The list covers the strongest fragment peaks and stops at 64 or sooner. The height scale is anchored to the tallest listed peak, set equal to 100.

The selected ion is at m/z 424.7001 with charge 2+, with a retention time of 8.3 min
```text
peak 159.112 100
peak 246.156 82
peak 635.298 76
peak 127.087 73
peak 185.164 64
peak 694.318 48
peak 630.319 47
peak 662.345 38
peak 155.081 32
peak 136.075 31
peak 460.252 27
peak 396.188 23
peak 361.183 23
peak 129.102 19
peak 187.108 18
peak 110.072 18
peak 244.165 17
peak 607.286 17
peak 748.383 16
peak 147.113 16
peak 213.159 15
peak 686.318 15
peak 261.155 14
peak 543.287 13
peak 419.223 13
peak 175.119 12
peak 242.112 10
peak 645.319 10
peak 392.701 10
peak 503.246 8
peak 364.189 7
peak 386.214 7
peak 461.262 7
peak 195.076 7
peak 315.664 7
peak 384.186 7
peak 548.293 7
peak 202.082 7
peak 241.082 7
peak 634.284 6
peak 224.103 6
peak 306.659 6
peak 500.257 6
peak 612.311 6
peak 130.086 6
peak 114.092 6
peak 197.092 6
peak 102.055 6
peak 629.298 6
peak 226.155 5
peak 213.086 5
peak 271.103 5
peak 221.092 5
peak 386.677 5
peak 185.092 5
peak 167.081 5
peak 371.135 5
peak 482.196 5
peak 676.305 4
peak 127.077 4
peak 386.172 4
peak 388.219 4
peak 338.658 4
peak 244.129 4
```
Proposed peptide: GPSM[+15.9949]VDAR
Estimated confidence: 99%
Molecular formula: C33H57N11O13S
Precursor error: -0.2 ppm
Cleavages seen: 7 of 7
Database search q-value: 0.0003
Protein's organism: Marchantia polymorpha
Stretches of unproven order: none
Labelled peaks:
y2 246.156
a2 127.087
y6 694.318
y6-CH4SO 630.319
b2 155.081
y4 460.252
y7^2 396.188
y3 361.183
y5 607.286
y5-CH4SO 543.287
y1 175.119
b3 242.112
p-CH4SO^2 392.701
y7-CH4SO^2 364.189
b3-H2O 224.103
b4-H2O 371.135
y6-H2O 676.305
y6-H2O^2 338.658

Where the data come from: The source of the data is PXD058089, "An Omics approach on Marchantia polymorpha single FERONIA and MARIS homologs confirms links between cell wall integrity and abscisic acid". Sample organism: Marchantia polymorpha. Experimental condition: run type: fraction series; material: thallus with rhizoids; pooled conditions: Tak-1, Tak-2, Mpfer-1, Mpmri-1; extract: strong cation exchange fractionation; fraction: SCX fraction 5. Digest: trypsin. Fragment spectra were generated by HCD and measured on Q Exactive Plus.